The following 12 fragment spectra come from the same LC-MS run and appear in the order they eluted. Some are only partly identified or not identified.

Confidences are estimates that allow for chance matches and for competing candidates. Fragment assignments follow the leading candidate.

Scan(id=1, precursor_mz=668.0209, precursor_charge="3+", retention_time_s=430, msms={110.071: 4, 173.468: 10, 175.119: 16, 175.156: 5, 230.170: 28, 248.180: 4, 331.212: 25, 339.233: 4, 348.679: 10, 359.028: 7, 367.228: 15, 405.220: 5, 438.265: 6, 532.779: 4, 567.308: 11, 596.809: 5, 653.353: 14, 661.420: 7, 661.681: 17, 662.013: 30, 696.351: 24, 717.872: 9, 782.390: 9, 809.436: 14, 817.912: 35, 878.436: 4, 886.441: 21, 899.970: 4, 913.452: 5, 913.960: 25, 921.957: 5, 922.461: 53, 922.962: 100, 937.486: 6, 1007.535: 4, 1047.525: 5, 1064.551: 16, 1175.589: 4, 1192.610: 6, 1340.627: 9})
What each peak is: 175.119 y1 | 661.420 y3 | 331.212 y3^2+ | 1007.535 y7 | 1064.551 y8 | 532.779 y8^2+ | 1192.610 y9 | 596.809 y9^2+ | 653.353 y10^2+ | 717.872 y11^2+ | 782.390 y12^2+ | 817.912 y13^2+ | 367.228 b1 | 438.265 b2 | 567.308 b3 | 696.351 b4 | 348.679 b4^2+ | 809.436 b5 | 405.220 b5^2+ | 937.486 b6 | 1340.627 b11 | 913.960 b13^2+ | 1047.525 y8-NH3 | 1175.589 y9-NH3 | 339.233 a1 | 661.681 prec-H2O^3+ | 662.013 prec-NH3^3+ | 110.071 imm H | 230.170 whole tag
Rank 1: (tmt)-HAEELQGGSSDK(tmt)ER selected as M+1 - high

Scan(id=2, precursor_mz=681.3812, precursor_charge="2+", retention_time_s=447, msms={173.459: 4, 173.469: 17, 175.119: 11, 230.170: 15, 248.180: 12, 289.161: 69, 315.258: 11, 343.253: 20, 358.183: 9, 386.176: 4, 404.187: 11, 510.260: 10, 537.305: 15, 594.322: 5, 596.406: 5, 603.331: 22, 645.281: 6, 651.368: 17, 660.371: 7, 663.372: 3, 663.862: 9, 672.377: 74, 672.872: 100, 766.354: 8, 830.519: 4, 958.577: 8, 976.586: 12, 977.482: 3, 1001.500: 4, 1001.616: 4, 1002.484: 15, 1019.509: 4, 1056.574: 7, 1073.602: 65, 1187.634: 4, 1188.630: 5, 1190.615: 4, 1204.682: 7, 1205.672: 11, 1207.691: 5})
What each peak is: 175.119 y1 | 289.161 y3 | 404.187 y4 | 766.354 y7 | 1019.509 y9 | 510.260 y9^2+ | 343.253 b1 | 596.406 b3 | 830.519 b5 | 958.577 b6 | 1073.602 b7 | 537.305 b7^2+ | 1187.634 b9 | 594.322 b9^2+ | 386.176 y4-H2O | 1002.484 y9-NH3 | 1056.574 b7-NH3 | 315.258 a1 | 672.377 prec-H2O^2+ | 672.872 prec-NH3^2+ | 230.170 whole tag | 1188.630 b9 13C
Rank 1: (tmt)-IPRPHQN(deam)GGR - high

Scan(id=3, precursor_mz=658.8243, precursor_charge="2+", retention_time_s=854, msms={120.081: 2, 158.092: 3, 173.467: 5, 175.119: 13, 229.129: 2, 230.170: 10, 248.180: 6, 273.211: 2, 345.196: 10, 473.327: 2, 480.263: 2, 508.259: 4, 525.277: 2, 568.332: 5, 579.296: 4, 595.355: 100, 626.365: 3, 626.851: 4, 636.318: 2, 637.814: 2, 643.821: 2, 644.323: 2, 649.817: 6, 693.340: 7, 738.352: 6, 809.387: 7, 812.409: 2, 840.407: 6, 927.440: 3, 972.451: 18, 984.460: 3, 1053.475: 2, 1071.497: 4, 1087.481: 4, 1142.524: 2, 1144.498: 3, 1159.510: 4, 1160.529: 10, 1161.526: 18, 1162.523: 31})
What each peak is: 175.119 y1 | 738.352 y8 | 809.387 y9 | 972.451 y10 | 345.196 b1 | 508.259 b2 | 579.296 b3 | 636.318 b4 | 693.340 b5 | 840.407 b6 | 927.440 b7 | 984.460 b8 | 1071.497 b9 | 1142.524 b10 | 158.092 y1-NH3 | 229.129 y2-NH3 | 1053.475 b9-H2O | 480.263 a2 | 812.409 a6 | 649.817 prec-H2O^2+ | 120.081 imm F | 230.170 whole tag
Rank 1: (tmt)-N(deam)YAGGFSGSAR - high

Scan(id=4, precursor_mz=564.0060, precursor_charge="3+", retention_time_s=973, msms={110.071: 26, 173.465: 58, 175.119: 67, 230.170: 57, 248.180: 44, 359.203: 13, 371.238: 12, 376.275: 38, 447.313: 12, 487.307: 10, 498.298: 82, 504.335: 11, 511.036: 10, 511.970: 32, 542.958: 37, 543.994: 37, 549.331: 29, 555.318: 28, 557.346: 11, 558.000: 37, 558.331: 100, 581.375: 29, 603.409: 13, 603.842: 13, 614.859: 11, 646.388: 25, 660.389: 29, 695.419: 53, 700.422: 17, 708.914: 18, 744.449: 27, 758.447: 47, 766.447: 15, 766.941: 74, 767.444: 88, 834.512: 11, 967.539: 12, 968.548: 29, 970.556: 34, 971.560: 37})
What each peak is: 175.119 y1 | 371.238 y3 | 581.375 y5 | 695.419 y6 | 498.298 b5^2+ | 555.318 b6^2+ | 603.842 b7^2+ | 660.389 b8^2+ | 708.914 b9^2+ | 758.447 b10^2+ | 558.000 prec-H2O^3+ | 558.331 prec-NH3^3+ | 230.170 whole tag
Rank 1: (tmt)-K(tmt)GTLDNPIPVR with a sodium ion in place of a proton (+21.982 Da); the site is not settled - fairly high

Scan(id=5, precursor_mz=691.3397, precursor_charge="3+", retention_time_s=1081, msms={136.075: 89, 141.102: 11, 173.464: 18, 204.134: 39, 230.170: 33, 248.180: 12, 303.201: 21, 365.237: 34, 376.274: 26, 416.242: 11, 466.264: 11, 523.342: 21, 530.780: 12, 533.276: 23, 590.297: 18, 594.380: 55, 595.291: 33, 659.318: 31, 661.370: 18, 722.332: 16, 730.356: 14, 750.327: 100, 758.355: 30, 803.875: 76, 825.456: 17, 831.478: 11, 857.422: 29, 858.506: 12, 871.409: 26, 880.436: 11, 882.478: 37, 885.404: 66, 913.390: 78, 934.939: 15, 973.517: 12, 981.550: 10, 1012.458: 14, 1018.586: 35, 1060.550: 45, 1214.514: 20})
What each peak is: nothing assigned
Rank 1: unknown

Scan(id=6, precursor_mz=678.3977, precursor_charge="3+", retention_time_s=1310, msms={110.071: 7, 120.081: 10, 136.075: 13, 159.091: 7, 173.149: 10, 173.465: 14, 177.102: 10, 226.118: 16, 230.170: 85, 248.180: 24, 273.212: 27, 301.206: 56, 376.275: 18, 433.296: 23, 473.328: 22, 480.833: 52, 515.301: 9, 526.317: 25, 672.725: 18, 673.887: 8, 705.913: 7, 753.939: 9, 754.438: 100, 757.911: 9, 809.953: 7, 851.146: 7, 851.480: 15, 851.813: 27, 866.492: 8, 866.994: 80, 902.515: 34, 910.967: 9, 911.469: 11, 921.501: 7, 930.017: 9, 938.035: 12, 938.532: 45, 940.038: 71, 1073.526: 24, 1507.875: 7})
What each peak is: nothing assigned
Rank 1: not identified

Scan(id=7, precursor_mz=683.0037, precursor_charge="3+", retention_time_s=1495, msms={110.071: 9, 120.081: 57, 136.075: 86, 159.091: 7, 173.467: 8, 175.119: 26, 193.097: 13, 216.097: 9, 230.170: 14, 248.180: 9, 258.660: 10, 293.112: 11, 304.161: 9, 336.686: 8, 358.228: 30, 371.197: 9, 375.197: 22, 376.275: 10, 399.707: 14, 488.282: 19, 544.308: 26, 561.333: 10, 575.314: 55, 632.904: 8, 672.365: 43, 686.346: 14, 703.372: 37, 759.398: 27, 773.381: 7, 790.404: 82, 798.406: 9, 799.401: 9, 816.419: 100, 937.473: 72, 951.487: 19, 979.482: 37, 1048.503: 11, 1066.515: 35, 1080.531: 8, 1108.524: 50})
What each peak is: 175.119 y1 | 304.161 y2 | 375.197 y3 | 488.282 y4 | 575.314 y5 | 703.372 y6 | 790.404 y7 | 937.473 y8 | 1066.515 y9 | 358.228 b1 | 544.308 b2 | 672.365 b3 | 759.398 b4 | 816.419 b5 | 979.482 b6 | 1108.524 b7 | 686.346 y6-NH3 | 773.381 y7-NH3 | 1048.503 y9-H2O | 798.406 b5-H2O | 951.487 a6 | 1080.531 a7 | 216.097 internal QS | 293.112 internal YE | 120.081 imm F | 136.075 imm Y | 159.091 imm W | 230.170 whole tag
Rank 1: (tmt)-QWQSGYEFSQSLAER selected as M+2 - high

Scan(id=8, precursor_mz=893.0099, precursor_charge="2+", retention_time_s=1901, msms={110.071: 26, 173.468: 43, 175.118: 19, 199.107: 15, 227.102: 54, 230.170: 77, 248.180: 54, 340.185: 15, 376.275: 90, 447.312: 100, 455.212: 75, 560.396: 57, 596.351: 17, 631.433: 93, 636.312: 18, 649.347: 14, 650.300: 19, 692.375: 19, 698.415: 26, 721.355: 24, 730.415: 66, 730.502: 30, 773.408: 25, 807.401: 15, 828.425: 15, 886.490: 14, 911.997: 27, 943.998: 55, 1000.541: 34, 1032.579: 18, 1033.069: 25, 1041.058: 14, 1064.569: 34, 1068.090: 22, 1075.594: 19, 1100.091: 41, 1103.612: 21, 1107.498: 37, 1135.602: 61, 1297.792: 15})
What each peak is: 175.118 y1 | 596.351 y5 | 649.347 b3 | 1075.594 b7 | 230.170 whole tag
Rank 1: (tmt)-YQQLIAELPPLNR selected as M+1 - very low

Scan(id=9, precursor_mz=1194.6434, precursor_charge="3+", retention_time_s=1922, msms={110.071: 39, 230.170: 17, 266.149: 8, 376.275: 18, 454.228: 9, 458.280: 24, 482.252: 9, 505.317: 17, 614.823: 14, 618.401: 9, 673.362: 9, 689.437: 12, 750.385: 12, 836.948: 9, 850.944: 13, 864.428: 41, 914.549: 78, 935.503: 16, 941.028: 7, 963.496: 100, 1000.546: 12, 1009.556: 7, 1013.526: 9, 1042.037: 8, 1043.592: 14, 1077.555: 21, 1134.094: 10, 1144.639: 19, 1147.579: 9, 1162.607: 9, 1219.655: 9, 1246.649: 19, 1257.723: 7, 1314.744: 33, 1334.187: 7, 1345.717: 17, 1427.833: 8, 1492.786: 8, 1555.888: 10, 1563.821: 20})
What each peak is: 376.275 y1 | 505.317 y2 | 618.401 y3 | 689.437 y4 | 914.549 y6 | 1043.592 y7 | 1144.639 y8 | 1257.723 y9 | 1314.744 y10 | 1427.833 y11 | 1555.888 y13 | 941.028 y16^2+ | 1009.556 y17^2+ | 458.280 b2 | 750.385 b4 | 864.428 b5 | 963.496 b6 | 1147.579 b8 | 1246.649 b9 | 1345.717 b10 | 1492.786 b11 | 1563.821 b12 | 850.944 b13^2+ | 1013.526 b16^2+ | 1042.037 b17^2+ | 1077.555 b18^2+ | 1134.094 b19^2+ | 1162.607 b20^2+ | 1334.187 b23^2+ | 1000.546 y17-H2O^2+ | 935.503 a6 | 454.228 internal PEVGA | 110.071 imm H | 230.170 whole tag
Rank 1: (tmt)-LDYENVPSVVFAHPEVGAIGLTEPQAIEK(tmt) selected as M+1 - high

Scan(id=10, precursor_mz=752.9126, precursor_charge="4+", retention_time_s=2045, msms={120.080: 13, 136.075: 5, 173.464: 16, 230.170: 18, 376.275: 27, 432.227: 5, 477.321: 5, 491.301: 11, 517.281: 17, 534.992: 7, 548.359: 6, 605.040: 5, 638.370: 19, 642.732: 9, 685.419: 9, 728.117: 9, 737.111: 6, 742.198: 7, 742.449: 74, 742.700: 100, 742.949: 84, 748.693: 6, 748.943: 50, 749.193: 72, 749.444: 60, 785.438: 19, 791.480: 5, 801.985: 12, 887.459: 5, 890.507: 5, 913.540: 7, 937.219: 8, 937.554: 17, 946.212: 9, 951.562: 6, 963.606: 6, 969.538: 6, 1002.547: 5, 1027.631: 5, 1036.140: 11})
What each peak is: 376.275 y1 | 477.321 y2 | 548.359 y3 | 120.080 imm F | 230.170 whole tag
Rank 1: (tmt)-IVC(cam)DLIESVRPPGIFSAM(ox)NDATK(tmt) selected as M+1 - very low

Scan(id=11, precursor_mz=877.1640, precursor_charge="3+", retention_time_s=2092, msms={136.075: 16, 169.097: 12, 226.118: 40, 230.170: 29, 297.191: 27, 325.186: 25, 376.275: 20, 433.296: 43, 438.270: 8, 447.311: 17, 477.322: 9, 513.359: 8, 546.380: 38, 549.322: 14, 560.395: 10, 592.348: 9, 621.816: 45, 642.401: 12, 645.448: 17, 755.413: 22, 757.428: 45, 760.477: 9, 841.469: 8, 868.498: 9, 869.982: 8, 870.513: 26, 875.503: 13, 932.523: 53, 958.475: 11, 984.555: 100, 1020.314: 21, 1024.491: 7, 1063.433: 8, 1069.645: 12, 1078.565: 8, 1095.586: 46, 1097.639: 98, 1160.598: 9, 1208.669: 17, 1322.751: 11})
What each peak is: nothing assigned
Rank 1: unidentified

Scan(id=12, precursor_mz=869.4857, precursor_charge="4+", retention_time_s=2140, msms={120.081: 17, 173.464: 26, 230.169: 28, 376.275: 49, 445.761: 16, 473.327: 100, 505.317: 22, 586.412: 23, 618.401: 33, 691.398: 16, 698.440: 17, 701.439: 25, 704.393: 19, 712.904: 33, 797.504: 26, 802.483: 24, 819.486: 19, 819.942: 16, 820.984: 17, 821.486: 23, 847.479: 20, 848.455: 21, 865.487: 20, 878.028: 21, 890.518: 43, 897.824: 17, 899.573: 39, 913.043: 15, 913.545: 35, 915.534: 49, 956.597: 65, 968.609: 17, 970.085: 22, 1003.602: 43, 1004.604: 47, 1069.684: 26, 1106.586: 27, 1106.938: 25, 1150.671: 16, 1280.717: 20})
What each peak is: 376.275 y1 | 618.401 y3 | 915.534 y6 | 897.824 y21^3+ | 820.984 b11^2+ | 913.043 b13^2+ | 230.169 whole tag | 821.486 b11^2+ 13C
Rank 1: (tmt)-IAAAIDK(tmt)LEEQIAIAESAGNAPAEELK(tmt) plus a sodium ion in place of a proton (+21.982 Da), site not determined - low

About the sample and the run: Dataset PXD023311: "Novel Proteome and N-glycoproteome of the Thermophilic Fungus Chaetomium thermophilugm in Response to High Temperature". Sampled organism(s): Thermochaetoides thermophila. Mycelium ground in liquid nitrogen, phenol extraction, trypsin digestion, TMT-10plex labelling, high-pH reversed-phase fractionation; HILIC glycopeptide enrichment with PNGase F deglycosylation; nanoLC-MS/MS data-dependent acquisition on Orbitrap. Recorded for this sample: strain: CGMCC 3.17990; material: mycelium; medium: CCM medium; time: 3 days growth; temperature: 30, 50 and 55 °C mixed in one TMT set; fraction: 1. The protein sample was treated with trypsin for digestion. Fragmentation by HCD; spectra measured on Q Exactive Plus.